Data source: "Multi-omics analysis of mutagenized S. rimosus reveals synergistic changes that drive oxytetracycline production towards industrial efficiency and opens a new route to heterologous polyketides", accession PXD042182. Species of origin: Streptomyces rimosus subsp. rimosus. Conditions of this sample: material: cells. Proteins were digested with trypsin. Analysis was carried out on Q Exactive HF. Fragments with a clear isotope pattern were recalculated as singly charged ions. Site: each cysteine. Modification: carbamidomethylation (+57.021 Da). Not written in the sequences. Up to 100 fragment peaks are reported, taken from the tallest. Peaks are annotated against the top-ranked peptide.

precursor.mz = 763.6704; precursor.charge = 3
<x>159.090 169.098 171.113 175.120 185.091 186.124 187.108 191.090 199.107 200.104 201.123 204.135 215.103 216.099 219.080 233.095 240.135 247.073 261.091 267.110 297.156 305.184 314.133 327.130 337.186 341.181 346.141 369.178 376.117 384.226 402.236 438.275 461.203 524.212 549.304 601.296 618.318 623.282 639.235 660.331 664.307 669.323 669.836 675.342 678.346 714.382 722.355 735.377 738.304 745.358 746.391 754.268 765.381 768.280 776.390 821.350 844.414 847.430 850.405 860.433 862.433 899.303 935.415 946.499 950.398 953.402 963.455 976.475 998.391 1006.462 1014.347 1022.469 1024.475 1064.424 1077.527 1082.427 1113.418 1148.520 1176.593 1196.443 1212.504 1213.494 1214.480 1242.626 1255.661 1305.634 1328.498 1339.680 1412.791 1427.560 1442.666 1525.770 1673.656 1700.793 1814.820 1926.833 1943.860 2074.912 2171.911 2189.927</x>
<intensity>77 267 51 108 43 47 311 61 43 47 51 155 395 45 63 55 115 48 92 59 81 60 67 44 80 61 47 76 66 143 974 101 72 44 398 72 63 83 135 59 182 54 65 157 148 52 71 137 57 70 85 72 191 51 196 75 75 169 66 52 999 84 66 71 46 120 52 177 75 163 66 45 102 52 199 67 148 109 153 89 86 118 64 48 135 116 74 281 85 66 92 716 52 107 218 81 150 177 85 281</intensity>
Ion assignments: 204.135 [y(2)+] | 305.184 [y(3)+] | 402.236 [y(4)+] | 549.304 [y(5)+] | 678.346 [y(6)+] | 765.381 [y(7)+] | 862.433 [y(8)+] | 976.475 [y(9)+] | 1077.527 [y(10)+] | 1176.593 [y(11)+] | 1305.634 [y(12)+] | 850.405 [y(16)++] | 1814.820 [y(17)+] | 1943.860 [y(18)+] | 2074.912 [y(19)+] | 2189.927 [y(20)+] | 215.103 [b(2)+] | 346.141 [b(3)+] | 1113.418 [b(10)+] | 1427.560 [b(13)+] | 186.124 [y(2)-H2O+] | 384.226 [y(4)-H2O+] | 660.331 [y(6)-H2O+] | 844.414 [y(8)-H2O+] | 1926.833 [y(18)-NH3+] | 2171.911 [y(20)-H2O+] | 187.108 [a(2)+] | 171.113 [internal-PT-CO] | 185.091 [internal-PS] | 199.107 [internal-PT] | 201.123 [internal-VT] | 216.099 [internal-TN] | 233.095 [internal-ME-CO] | 261.091 [internal-ME] | 267.110 [internal-EH] | 314.133 [internal-PSE] | 376.117 [internal-DME] | 461.203 [internal-PSEF]
Best hit: VDMEDGAEHEVTNPSEFPTGK
Estimated confidence: 99%
Runners-up: none
Modifications: none | Formula: C96H145N25O38S | Calculated monoisotopic mass: 2287.9903 Da | Explained intensity: 51% | Protein's organism: Streptomyces rimosus | Observed mass: 2287.989 Da